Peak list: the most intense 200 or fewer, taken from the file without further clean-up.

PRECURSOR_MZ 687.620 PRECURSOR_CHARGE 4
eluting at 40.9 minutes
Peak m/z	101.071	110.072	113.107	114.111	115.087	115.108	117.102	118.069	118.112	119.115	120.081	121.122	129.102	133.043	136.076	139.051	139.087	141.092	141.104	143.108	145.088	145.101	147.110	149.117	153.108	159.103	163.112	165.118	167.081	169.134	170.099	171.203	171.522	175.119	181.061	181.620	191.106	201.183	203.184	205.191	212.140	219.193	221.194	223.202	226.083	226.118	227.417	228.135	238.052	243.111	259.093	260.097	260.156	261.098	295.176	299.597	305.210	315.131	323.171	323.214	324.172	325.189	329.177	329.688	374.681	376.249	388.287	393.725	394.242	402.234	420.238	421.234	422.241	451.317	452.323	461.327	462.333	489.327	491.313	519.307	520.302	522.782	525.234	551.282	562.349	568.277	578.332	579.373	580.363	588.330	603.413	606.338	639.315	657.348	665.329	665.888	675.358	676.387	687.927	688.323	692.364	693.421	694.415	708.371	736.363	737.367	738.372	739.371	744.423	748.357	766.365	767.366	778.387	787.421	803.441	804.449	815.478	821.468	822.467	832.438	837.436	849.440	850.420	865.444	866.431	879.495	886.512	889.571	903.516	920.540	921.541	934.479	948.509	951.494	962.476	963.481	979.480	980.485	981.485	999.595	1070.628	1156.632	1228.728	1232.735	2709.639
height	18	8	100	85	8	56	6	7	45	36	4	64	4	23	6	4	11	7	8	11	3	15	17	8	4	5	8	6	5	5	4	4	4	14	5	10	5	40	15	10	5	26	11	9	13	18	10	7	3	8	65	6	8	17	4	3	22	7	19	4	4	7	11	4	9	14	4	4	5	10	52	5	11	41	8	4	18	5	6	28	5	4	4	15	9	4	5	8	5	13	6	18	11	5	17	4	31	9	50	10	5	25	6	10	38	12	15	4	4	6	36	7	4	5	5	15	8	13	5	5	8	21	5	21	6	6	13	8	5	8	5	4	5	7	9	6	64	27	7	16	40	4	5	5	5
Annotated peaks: [(451.317, "y1 +K[iTRAQ8plex]"), (579.373, "y2 +Q"), (693.421, "y3 +N"), (821.468, "y4 +Q"), (920.540, "y5 +V"), (420.238, "b1 +[iTRAQ8plex]-D"), (519.307, "b2 +V"), (606.338, "b3 +S"), (766.365, "b4 +C[Carbamidomethyl]"), (865.444, "b5 +V"), (979.480, "b6 +N"), (562.349, "y2-NH3"), (676.387, "y3-NH3"), (804.449, "y4-NH3"), (903.516, "y5-NH3"), (588.330, "b3-H2O"), (748.357, "b4-H2O"), (491.313, "a2"), (738.372, "a4"), (837.436, "a5"), (315.131, "internal ENA"), (323.171, "internal PPQ"), (422.241, "internal PPQV"), (551.282, "internal PPQVE"), (101.071, "imm(Q)"), (133.043, "imm(C(cam))"), (305.210, "cleaved tag"), (113.107, "tag reporter"), (114.111, "tag reporter"), (115.108, "tag reporter"), (117.102, "tag reporter"), (118.112, "tag reporter"), (119.115, "tag reporter"), (121.122, "tag reporter"), (324.172, "internal PPQ+i"), (452.323, "y1+i"), (739.371, "a4+i"), (767.366, "b4+i"), (822.467, "y4+i"), (921.541, "y5+i"), (980.485, "b6+i"), (981.485, "b6+2i")]
Call: [iTRAQ8plex]-DVSC[Carbamidomethyl]VNPPQVENAIVQNQK[iTRAQ8plex], firm, 99%
Modifications: an iTRAQ 8-plex tag on the N-terminus, carbamidomethylation on C4 and an iTRAQ 8-plex tag on K19
Elemental formula: C103[13C]14H195N33[15N]2O38S
Share of listed intensity explained: 49%
Cleavages seen: 11 of 18
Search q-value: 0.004
From protein: Complement factor H (CFH, A0A452FF76)
Position in protein: 1053-1071
Taxon: Capra hircus
Measured neutral mass: 2746.451 Da
Residues whose order the peaks leave open: P7-I14

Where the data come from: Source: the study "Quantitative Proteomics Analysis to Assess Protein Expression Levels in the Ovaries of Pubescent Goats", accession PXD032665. Source organism: Capra hircus. Recorded for this sample: strain: Anhui white goat; material: ovary; itraq mix: prepubertal and pubertal ovaries. Proteolysis: trypsin. Mass spectrometer: Q Exactive HF.